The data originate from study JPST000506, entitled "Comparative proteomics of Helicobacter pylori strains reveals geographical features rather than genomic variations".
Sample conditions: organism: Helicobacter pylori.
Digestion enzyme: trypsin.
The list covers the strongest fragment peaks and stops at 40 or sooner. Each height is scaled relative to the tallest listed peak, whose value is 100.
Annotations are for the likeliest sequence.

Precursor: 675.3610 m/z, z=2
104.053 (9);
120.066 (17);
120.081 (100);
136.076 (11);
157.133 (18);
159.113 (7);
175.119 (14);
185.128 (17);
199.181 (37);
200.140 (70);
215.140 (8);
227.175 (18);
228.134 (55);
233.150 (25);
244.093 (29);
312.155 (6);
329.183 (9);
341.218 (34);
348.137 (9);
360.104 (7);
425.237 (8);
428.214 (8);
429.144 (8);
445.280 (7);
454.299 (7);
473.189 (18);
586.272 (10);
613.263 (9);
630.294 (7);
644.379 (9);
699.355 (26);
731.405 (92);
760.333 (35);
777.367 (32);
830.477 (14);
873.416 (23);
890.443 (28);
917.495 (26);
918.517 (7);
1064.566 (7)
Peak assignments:
  104.053 immonium M
  120.066 y1
  120.081 immonium F
  157.133 a2
  185.128 b2
  215.140 y2-H2O
  233.150 y2
  329.183 y3-H2O
  341.218 internal LLN
  428.214 b4
  445.280 internal AFLL
  454.299 internal LLNL
  613.263 b6-NH3
  630.294 b6
  760.333 b7-NH3
  777.367 b7
  873.416 b8-NH3
  890.443 b8
Peptide candidates:
1. IANEMAFLLNLT - confident
Theoretical neutral mass: 1348.7061 Da | Precursor mass error: +1.0 ppm | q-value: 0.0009 | Taxon: Helicobacter pylori